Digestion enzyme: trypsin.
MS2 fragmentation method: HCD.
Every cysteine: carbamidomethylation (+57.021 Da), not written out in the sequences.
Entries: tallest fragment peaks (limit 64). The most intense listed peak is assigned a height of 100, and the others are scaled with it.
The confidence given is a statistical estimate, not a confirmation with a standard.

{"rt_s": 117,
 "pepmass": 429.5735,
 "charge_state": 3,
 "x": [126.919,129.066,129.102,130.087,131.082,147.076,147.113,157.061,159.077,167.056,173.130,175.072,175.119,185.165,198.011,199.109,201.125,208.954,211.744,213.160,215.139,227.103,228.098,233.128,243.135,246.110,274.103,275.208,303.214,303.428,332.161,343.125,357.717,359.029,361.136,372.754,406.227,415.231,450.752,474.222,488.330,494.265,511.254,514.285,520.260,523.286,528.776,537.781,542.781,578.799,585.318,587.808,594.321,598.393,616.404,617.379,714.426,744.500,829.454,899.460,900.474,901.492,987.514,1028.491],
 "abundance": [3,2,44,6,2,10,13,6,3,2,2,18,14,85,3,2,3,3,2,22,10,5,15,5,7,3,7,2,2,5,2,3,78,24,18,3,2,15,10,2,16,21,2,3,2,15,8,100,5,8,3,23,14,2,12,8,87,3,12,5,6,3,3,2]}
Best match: VLSSADPEGKKR
ID confidence: 99%
Modifications: none
Formula: C54H95N17O19
Calculated mass: 1285.6990 Da
Precursor mass error: -0.3 ppm
Observed mass: 1285.699 Da
Order not shown by the fragments: G9-K10
Fragment assignments: y(1)+ at 175.119; y(2)+ at 303.214; y(4)+ at 488.330; y(5)+ at 617.379; y(6)+ at 714.426; y(6)++ at 357.717; y(7)+ at 829.454; y(7)++ at 415.231; y(8)++ at 450.752; y(9)+ at 987.514; y(9)++ at 494.265; y(10)++ at 537.781; y(11)++ at 594.321; b(2)+ at 213.160; y(7)-H2O++ at 406.227; y(10)-H2O++ at 528.776; y(11)-H2O++ at 585.318; a(2)+ at 185.165; internal-SA-CO at 131.082; internal-SS-CO at 147.076; internal-SS-H2O at 157.061; internal-SA at 159.077; internal-LS-CO at 173.130; internal-SS at 175.072; internal-PE-CO at 199.109; internal-LS at 201.125; internal-PE at 227.103; internal-SSA-H2O at 228.098; internal-SSA at 246.110; internal-SAD at 274.103; internal-SSAD at 361.136